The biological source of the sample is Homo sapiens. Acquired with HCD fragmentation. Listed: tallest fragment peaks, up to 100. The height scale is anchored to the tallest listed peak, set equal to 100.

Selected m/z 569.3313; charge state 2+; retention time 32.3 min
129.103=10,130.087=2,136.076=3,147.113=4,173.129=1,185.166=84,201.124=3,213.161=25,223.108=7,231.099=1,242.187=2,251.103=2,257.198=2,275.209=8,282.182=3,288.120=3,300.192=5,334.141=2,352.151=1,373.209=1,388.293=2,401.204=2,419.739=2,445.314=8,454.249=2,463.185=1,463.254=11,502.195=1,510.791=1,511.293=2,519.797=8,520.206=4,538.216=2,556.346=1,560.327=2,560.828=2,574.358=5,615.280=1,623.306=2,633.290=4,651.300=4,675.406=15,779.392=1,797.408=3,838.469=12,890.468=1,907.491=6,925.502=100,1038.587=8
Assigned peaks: 147.113: y1 +K, 275.209: y2 +K, 388.293: y3 +L, 445.314: y4 +G, 574.358: y5 +E, 675.406: y6 +T, 838.469: y7 +Y, 419.739: y7++, 925.502: y8 +S, 1038.587: y9 +I, 519.797: y9++, 213.161: b2 +VI, 300.192: b3 +S, 463.254: b4 +Y, 129.103: y1-H2O, 130.087: y1-NH3, 257.198: y2-H2O, 556.346: y5-H2O, 907.491: y8-H2O, 454.249: y8-H2O++, 510.791: y9-H2O++, 282.182: b3-H2O, 185.166: a2, 560.327: prec-H2O++, 173.129: int IS-CO, 201.124: int IS, 223.108: int SY-CO, 231.099: int TE, 242.187: int LK, 251.103: int SY, 288.120: int TEG, 334.141: int SYT-H2O, 352.151: int SYT, 401.204: int TEGL, 136.076: imm Y, 511.293: y9-H2O++ M+1, 560.828: prec-H2O++ M+1
Peptide matches:
1. VISYTEGLKK [very strong, 99%]
PTMs: none; Precursor mass error: +3.4 ppm; Intensity explained: 93%; Observed mass: 1136.648 Da; Residues the ladder does not order: none